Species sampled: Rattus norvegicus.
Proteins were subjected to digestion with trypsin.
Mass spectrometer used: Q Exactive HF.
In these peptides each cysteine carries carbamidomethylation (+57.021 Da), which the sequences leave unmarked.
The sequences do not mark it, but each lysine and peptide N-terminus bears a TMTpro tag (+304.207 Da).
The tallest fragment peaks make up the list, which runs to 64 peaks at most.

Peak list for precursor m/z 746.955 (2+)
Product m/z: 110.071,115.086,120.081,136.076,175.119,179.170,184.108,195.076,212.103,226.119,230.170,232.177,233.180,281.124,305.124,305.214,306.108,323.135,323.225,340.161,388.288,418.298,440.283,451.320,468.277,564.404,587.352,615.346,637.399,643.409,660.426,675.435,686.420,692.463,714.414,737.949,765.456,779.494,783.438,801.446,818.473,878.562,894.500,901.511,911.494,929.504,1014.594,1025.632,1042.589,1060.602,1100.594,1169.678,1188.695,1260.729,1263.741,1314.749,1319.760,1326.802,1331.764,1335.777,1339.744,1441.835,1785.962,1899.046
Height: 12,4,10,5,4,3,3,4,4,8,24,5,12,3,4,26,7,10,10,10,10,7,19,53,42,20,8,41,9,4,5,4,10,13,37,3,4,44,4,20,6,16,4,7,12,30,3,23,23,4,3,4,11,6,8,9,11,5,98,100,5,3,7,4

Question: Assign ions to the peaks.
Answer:
ion	m/z
y1 +K	451.320
y2 +L	564.404
y3 +Q	692.463
y4 +S	779.494
y5 +V	878.562
y6 +F	1025.632
b1 +Y	468.277
b2 +F	615.346
b3 +V	714.414
b4 +S	801.446
b5 +Q	929.504
b6 +L	1042.589
y3-NH3	675.435
b4-H2O	783.438
b5-H2O	911.494
a1	440.283
a2	587.352
a3	686.420
a5	901.511
a6	1014.594
prec-H2O++	737.949
imm. F	120.081
imm. Y	136.076
intact tag	305.214

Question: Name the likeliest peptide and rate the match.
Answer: YFVSQLK - very strong

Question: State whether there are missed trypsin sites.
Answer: None.